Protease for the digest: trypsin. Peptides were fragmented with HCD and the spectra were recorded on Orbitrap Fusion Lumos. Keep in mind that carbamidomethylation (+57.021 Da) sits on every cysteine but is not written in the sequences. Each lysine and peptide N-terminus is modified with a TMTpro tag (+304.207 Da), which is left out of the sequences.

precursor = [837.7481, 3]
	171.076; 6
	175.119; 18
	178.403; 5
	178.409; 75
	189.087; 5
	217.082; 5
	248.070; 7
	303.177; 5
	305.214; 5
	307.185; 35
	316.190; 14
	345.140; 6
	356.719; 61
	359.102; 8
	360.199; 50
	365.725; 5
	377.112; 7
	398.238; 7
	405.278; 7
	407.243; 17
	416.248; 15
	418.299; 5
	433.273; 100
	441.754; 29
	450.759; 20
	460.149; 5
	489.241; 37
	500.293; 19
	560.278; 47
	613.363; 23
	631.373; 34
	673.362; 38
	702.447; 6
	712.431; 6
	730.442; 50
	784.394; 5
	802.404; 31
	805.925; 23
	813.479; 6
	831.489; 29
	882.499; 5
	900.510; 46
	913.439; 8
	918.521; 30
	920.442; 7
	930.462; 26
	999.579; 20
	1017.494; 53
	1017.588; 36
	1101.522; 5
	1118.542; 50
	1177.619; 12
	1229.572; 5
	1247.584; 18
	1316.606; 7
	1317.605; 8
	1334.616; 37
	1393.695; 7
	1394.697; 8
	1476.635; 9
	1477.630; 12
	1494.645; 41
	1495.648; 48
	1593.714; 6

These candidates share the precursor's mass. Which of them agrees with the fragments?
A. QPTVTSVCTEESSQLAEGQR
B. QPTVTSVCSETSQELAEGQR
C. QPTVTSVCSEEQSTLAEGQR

B: QPTVTSVCSETSQELAEGQR. Matched b and y ion counts: 16 for A, 22 for B and 19 for C.

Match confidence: confident
Peak labels: {"171.076": "internal TS-H2O", "175.119": "y1", "189.087": "internal TS", "217.082": "internal SE", "248.070": "internal CS", "303.177": "y2", "305.214": "tag ion", "345.140": "internal SQE", "359.102": "internal CSE-H2O", "360.199": "y3", "377.112": "internal CSE", "405.278": "a1", "433.273": "b1", "489.241": "y4", "560.278": "y5", "613.363": "b3-H2O", "631.373": "b3", "673.362": "y6", "702.447": "a4", "712.431": "b4-H2O", "730.442": "b4", "784.394": "y7-H2O", "802.404": "y7", "813.479": "b5-H2O", "831.489": "b5", "900.510": "b6-H2O", "913.439": "y8-NH3", "918.521": "b6", "930.462": "y8", "999.579": "b7-H2O", "1017.494": "y9", "1017.588": "b7", "1101.522": "y10-NH3", "1118.542": "y10", "1177.619": "b8", "1229.572": "y11-H2O", "1247.584": "y11", "1316.606": "y12-H2O", "1317.605": "y12-H2O 13C", "1334.616": "y12", "1393.695": "b10", "1394.697": "b10 13C", "1476.635": "y13-H2O", "1477.630": "y13-NH3", "1494.645": "y13", "1495.648": "y13 13C", "1593.714": "y14"}